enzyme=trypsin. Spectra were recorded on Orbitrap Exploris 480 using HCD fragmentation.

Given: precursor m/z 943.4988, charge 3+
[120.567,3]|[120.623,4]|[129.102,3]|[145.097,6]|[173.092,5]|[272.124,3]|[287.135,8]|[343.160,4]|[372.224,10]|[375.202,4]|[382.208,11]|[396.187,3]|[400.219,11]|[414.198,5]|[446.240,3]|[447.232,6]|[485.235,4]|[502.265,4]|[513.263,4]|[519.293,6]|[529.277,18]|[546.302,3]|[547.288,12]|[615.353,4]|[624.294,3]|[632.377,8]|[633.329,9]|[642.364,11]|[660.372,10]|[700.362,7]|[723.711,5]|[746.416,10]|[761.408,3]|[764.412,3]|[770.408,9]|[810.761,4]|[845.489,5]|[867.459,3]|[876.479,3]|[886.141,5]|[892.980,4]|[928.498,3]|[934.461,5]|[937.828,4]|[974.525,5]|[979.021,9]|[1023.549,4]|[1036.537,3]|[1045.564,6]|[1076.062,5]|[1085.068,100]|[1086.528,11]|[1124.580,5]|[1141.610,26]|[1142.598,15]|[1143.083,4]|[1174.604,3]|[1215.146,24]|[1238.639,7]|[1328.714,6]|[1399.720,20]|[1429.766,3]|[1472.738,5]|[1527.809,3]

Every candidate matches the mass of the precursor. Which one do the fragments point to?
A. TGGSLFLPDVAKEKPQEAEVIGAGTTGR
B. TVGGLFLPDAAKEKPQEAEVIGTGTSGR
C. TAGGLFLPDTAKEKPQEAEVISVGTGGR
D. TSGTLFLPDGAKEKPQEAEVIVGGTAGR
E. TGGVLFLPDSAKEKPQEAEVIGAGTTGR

Answer: C
The b and y ion matches total 0 for A, 0 for B, 26 for C, 0 for D and 0 for E.

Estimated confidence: firm, 99%
Fragment ions: y5 at 447.232, y6 at 546.302, y7 at 633.329, y8 at 746.416, y9 at 845.489, y10 at 974.525, y11 at 1045.564, y12 at 1174.604, y14 at 1399.720, y14^2 at 700.362, y15 at 1527.809, y15^2 at 764.412, y17^2 at 892.980, y18^2 at 928.498, y19^2 at 979.021, y20^2 at 1036.537, y21^2 at 1085.068, y22^2 at 1141.610, y23^2 at 1215.146, y26^2 at 1328.714, y26^3 at 886.141, b2 at 173.092, b4 at 287.135, b5 at 400.219, b6 at 547.288, b7 at 660.372, b14 at 1429.766, y21-18^2 at 1076.062, b5-18 at 382.208, b6-18 at 529.277, b7-18 at 642.364, a2 at 145.097, a5 at 372.224, a6 at 519.293, a7 at 632.377, precursor-17^3 at 937.828, internal-GGLF at 375.202, internal-PDTAK at 513.263